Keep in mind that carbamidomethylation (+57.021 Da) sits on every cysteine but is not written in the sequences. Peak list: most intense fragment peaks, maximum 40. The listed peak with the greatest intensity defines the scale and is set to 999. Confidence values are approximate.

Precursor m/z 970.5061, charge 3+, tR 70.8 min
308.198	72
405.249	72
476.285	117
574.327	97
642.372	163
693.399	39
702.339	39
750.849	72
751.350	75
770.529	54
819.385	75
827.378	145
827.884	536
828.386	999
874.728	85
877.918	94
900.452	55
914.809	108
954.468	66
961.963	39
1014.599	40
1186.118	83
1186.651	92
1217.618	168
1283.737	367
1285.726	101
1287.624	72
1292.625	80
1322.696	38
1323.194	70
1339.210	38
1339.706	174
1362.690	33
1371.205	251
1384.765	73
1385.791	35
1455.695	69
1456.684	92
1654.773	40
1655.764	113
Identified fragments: 770.53 [y6], 1014.60 [y8 +ED], 1283.74 [y11 +PTA], 642.37 [y11++], 1217.62 [y21++], 1322.70 [y23++ +PL], 1371.21 [y24++ +P], 476.29 [b5], 1339.21 [y24-CH4SO++], 1362.69 [y24-NH3++], 308.20 [int(PPL)], 405.25 [int(PPPL)], 1323.19 [y23++ isotope]
Rank 1: APPPLPPVYSM(ox)ETETPTAEDIQLLKR
Probability correct: 0.90
Runners-up: none
Monoisotopic mass: 2908.4892 Da
Bond coverage: 6 of 25
Precursor neutral mass: 2908.496 Da
Stretches of unproven order: A1-P2, P4-L5, P6-T15, P16-A18, E19-D20, I21-R26

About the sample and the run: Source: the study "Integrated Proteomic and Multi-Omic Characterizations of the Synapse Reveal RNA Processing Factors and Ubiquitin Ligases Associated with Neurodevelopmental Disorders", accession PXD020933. Species listed for the study: Homo sapiens and Mus musculus. Sample details: strain: hiPSC-derived induced neurons; material: induced neurons; time: 3 weeks; extract: postsynaptic density fraction. Proteins were subjected to digestion with trypsin. Mass spectrometer Q Exactive, fragmentation HCD.